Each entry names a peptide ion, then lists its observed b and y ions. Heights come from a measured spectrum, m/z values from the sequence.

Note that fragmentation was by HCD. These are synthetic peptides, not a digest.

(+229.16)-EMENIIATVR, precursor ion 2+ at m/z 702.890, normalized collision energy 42
175.119 96 y1
274.187 13 y2
359.213 55 b1
375.235 9 y3
446.272 13 y4
490.253 21 b2
559.356 10 y5
619.296 28 b3
672.440 7 y6
733.339 100 b4
786.483 15 y7
846.423 56 b5
915.526 6 y8
959.507 13 b6
1030.544 7 b7
1046.566 13 y9
1131.592 3 b8

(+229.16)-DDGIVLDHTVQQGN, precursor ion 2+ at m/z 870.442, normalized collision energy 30
133.061 5 y1
190.082 7 y2
318.141 10 y3
345.197 30 b1
446.199 20 y4
460.224 100 b2
547.788 35 b8²⁺
598.311 63 b9²⁺
630.330 23 b4
647.846 37 b10²⁺
711.875 62 b11²⁺
729.398 39 b5
775.904 38 b12²⁺
783.374 11 y7
804.415 20 b13²⁺
842.482 40 b6
898.401 9 y8
957.509 60 b7
1094.568 19 b8
1195.616 15 b9
1280.659 9 y12
1294.684 11 b10

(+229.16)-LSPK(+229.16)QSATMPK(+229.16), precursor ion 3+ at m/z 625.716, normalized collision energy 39
237.168 3 y2²⁺
343.254 40 b1
376.276 51 y1
430.286 24 b2
442.802 8 b4²⁺
473.328 100 y2
506.831 14 b5²⁺
550.347 15 b6²⁺
585.866 28 b7²⁺
604.369 17 y3
636.390 41 b8²⁺
701.910 19 b9²⁺
705.417 11 y4
723.431 29 y9²⁺
766.947 33 y10²⁺
776.454 11 y5
863.486 10 y6
991.544 5 y7
1170.725 4 b7

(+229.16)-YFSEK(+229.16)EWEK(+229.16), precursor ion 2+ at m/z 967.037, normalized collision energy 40
376.276 98 y1
393.234 100 b1
505.318 33 y2
540.302 47 b2
621.842 14 b6²⁺
627.334 31 b3
691.398 61 y3
756.377 42 b4
770.924 8 y8²⁺
820.440 36 y4
1113.635 26 b5
1177.698 19 y5
1242.677 47 b6
1393.773 12 y7
1557.799 16 b8

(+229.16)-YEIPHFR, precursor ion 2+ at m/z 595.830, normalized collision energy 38
175.119 63 y1
322.187 15 y2
393.234 18 b1
435.240 21 b5²⁺
459.246 5 y3
508.774 3 b6²⁺
522.276 91 b2
556.299 36 y4
635.360 100 b3
669.383 28 y5
732.413 11 b4
798.426 10 y6
869.472 12 b5

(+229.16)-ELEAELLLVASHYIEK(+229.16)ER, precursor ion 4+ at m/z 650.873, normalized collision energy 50
175.119 19 y1
304.162 2 y2
331.213 13 y3²⁺
359.213 40 b1
452.277 2 y5²⁺
472.297 28 b2
533.808 6 y6²⁺
601.339 81 b3
602.338 26 y7²⁺
645.854 5 y8²⁺
661.419 5 y3
672.377 63 b4
681.372 5 y9²⁺
730.907 2 y10²⁺
790.462 4 y4
801.419 100 b5
903.546 9 y5
914.503 24 b6
1027.587 4 b7
1066.609 11 y6
1203.668 3 y7
1290.700 2 y8
1361.737 2 y9

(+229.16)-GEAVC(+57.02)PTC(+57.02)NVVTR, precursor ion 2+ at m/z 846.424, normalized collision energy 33
175.119 39 y1
287.192 13 b1
416.234 48 b2
487.271 58 b3
586.340 71 b4
588.346 5 y5
746.370 100 b5
748.377 5 y6
944.471 17 b7
946.477 70 y8
1104.502 6 b8
1106.508 62 y9
1205.577 24 y10
1218.544 22 b9
1276.614 24 y11
1317.613 7 b10

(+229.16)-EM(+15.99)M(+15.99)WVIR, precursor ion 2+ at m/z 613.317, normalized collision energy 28
175.119 100 y1
288.203 8 y2
359.213 29 b1
387.271 3 y3
573.351 7 y4
653.284 8 b3
720.386 4 y5
839.363 8 b4
867.422 4 y6
938.431 15 b5
1051.515 14 b6

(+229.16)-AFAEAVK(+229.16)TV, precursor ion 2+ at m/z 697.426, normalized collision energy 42
301.207 94 b1
448.276 51 b2
519.313 33 b3
576.392 46 y3
588.363 20 b7²⁺
638.887 6 b8²⁺
648.355 100 b4
675.460 18 y4
719.393 86 b5
746.497 23 y5
818.461 38 b6
875.540 15 y6
946.577 10 y7
1093.646 13 y8

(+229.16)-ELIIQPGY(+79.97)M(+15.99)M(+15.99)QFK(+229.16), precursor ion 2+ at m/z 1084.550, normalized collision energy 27
359.213 15 b1
376.276 18 y1
472.297 23 b2
523.344 8 y2
585.381 48 b3
651.403 5 y3
671.792 7 y8²⁺
698.465 63 b4
826.524 100 b5
1342.577 45 y8
1470.636 5 y9
1583.720 12 y10
1696.804 4 y11

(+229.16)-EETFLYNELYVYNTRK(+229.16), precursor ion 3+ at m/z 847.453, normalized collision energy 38
266.692 3 y2²⁺
317.216 5 y3²⁺
359.213 43 b1
376.276 73 y1
455.769 7 y5²⁺
488.255 46 b2
505.303 12 y6²⁺
586.835 14 y7²⁺
589.303 57 b3
633.424 7 y3
643.377 31 y8²⁺
707.898 5 y9²⁺
736.371 86 b4
747.467 9 y4
764.920 15 y10²⁺
846.451 14 y11²⁺
849.456 100 b5
902.993 7 y12²⁺
910.531 28 y5
976.528 5 y13²⁺
1009.599 20 y6
1012.519 32 b6
1027.051 6 y14²⁺
1091.573 6 y15²⁺
1126.562 14 b7
1172.662 23 y7
1255.604 21 b8
1285.747 9 y8
1368.688 8 b9
1414.789 8 y9
1528.832 6 y10
1691.895 3 y11

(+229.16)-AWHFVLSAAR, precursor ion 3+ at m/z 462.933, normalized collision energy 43
175.119 57 y1
246.156 6 y2
301.207 100 b1
312.676 36 b3²⁺
317.193 9 y3
386.211 6 b4²⁺
404.225 34 y4
435.745 1 b5²⁺
487.287 50 b2
517.309 49 y5
616.378 25 y6
624.346 34 b3
763.446 7 y7

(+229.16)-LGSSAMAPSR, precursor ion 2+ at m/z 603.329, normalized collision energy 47
175.119 100 y1
262.151 4 y2
343.254 21 b1
359.204 26 y3
400.276 12 b2
430.241 8 y4
487.308 19 b3
561.281 6 y5
574.340 45 b4
632.318 7 y6
645.377 63 b5
776.417 27 b6
847.455 8 b7
863.404 10 y9

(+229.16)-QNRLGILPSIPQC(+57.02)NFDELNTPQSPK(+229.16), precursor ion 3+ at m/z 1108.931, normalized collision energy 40
120.081 3 immonium F
237.168 2 y2²⁺
314.690 2 b3²⁺
358.229 5 b1
376.276 31 y1
393.240 4 y5²⁺
399.743 3 b5²⁺
456.285 7 b6²⁺
472.272 2 b2
473.328 100 y2
512.827 10 b7²⁺
560.361 43 y3
561.353 18 b8²⁺
604.869 31 b9²⁺
628.373 7 b3
661.411 10 b10²⁺
688.419 9 y4
709.938 1 b11²⁺
741.457 2 b4
773.967 3 b12²⁺
785.472 69 y5
798.478 4 b5
886.520 12 y6
911.004 4 b14²⁺
911.562 14 b6
984.538 2 b15²⁺
1000.562 9 y7
1024.646 19 b7
1042.051 5 b16²⁺
1106.573 3 b17²⁺
1113.646 5 y8
1121.699 2 b8
1208.731 19 b9
1242.689 2 y9
1321.815 17 b10
1546.927 2 b12